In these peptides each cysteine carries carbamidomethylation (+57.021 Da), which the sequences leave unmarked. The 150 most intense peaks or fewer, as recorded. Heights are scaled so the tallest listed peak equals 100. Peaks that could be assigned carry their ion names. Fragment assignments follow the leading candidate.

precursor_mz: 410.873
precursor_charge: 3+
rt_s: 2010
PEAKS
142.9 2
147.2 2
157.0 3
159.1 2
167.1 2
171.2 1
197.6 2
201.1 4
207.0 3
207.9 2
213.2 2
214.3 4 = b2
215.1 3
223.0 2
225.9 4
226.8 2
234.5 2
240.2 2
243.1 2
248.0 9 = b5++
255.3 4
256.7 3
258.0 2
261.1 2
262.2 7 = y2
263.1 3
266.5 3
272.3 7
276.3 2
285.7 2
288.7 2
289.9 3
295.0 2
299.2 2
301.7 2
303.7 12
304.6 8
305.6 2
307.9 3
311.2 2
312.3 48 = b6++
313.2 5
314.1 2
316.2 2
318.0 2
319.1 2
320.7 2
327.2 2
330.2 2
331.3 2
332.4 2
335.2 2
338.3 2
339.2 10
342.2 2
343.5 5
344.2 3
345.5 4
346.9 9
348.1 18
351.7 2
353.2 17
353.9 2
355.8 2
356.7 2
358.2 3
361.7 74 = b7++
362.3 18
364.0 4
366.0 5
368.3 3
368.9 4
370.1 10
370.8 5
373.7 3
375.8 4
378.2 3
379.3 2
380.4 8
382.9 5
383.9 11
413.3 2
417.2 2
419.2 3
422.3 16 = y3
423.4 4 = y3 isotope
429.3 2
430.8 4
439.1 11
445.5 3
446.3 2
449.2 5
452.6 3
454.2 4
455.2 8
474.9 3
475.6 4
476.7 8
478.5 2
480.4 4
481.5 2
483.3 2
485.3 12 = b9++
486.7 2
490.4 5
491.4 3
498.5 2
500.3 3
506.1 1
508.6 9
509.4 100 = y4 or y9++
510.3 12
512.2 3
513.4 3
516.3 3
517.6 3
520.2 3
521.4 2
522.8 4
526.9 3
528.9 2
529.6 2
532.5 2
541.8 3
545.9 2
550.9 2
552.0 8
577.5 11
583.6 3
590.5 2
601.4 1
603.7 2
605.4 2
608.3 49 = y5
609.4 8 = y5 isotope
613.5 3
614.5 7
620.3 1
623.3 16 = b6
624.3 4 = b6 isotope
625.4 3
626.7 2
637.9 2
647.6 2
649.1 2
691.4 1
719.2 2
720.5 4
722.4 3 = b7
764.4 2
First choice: GRPSPQVSCSR
Confidence: 0.99
Modifications: only the fixed ones
Formula: C48H83N19O17S
Share of listed intensity explained: 42%
Bond coverage: 6 of 10
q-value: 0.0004
Source protein: Intercellular adhesion molecule 5 (ICAM5, A0AAA9S660)
Species: Bos taurus
Observed mass: 1229.597 Da

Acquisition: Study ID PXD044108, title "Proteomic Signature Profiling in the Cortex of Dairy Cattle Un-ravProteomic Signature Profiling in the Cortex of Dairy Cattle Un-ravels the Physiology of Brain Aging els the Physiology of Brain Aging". The sample was taken from Bos taurus. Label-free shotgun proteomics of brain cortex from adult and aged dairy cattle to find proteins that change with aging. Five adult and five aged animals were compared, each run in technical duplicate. Sample details: material: brain cortex; health: healthy; treatment: aged (16-24 years). Enzyme: trypsin. Setup: LTQ Orbitrap, CID. Fragments were measured at unit resolution, so match them within 0.5 m/z.